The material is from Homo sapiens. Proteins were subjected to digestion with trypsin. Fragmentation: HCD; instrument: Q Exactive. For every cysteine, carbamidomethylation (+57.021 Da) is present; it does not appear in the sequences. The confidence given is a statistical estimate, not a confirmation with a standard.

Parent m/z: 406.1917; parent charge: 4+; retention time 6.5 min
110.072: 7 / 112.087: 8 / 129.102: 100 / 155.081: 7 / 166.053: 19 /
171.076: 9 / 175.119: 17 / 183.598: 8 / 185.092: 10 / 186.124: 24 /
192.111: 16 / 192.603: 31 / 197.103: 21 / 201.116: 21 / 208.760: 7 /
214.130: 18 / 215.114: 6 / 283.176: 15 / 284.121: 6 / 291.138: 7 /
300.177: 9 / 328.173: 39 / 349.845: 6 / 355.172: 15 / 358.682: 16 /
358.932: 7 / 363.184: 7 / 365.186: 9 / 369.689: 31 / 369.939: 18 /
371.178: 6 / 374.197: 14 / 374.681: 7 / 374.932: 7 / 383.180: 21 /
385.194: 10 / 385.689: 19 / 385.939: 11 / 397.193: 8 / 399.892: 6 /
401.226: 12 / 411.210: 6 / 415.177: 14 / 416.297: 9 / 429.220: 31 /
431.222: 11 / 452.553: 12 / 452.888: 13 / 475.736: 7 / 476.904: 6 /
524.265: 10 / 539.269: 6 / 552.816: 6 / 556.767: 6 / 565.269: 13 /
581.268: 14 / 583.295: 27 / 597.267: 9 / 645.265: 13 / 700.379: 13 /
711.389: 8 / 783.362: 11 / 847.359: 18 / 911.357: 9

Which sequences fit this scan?
GRNTPGKPM(+15.99)REDTM(+15.99)
ID confidence: 0.99

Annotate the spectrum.
| m/z | ion |
|---|---|
| 112.09 | immonium R-NH3 |
| 166.05 | y1+ |
| 197.10 | b2-NH3+ |
| 214.13 | b2+ |
| 215.11 | b4++ |
| 283.18 | int. PGK |
| 300.18 | a3+ |
| 328.17 | b3+ |
| 401.23 | a4+ |
| 411.21 | b4-H2O+ |
| 429.22 | b4+ |
| 452.55 | b12+++ |
| 452.89 | b12+++ isotope |
| 565.27 | y10-CH4SO++ |
| 583.30 | b6+ |
| 597.27 | y10++ |
| 645.27 | int. PM(+15.99)RED |
| 711.39 | b7+ |
| 847.36 | y7-CH4SO+ |
| 911.36 | y7+ |

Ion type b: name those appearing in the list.
b2, b3, b4, b6, b7 and b12.

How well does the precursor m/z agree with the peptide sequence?
Referenced to the computed m/z of 406.1910, the error is +1.8 ppm.